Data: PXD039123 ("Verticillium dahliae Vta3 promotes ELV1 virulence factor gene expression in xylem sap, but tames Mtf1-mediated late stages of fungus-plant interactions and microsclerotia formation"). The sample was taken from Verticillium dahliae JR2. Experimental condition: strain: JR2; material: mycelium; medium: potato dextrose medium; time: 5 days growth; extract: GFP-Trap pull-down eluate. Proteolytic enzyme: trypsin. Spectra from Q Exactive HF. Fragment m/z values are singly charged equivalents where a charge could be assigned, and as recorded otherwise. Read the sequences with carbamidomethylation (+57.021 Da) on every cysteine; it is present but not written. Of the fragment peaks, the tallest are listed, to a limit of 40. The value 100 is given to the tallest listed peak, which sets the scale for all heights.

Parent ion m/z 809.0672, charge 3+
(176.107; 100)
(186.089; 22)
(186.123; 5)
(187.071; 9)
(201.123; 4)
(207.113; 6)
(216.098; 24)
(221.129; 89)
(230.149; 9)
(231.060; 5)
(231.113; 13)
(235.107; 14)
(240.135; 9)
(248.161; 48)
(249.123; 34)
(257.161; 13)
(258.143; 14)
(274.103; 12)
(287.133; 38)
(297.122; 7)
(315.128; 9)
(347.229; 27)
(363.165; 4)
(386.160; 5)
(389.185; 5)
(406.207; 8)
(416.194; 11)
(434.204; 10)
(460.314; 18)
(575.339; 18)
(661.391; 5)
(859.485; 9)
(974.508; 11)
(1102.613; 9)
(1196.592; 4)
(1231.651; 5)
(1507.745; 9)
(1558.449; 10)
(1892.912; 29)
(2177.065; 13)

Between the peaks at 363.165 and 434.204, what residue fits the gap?
Here the gap is 71.039, a match for alanine (A) with its residue mass of 71.037.

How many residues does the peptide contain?
23 residues.

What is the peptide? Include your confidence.
FTGGAVGEQAFEEKDNAVDIVTK, confident

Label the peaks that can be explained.
  248.161 y2
  347.229 y3
  460.314 y4
  575.339 y5
  859.485 y8
  974.508 y9
  1102.613 y10
  1231.651 y11
  1507.745 y13
  1892.912 y17
  2177.065 y21
  249.123 b2
  363.165 b4
  434.204 b5
  230.149 y2-18
  231.113 b2-18
  416.194 b5-18
  221.129 a2
  406.207 a5
  187.071 internal GE
  201.123 internal VT
  216.098 internal TGG
  240.135 internal EK-18
  258.143 internal EK
  287.133 internal TGGA
  315.128 internal GEQ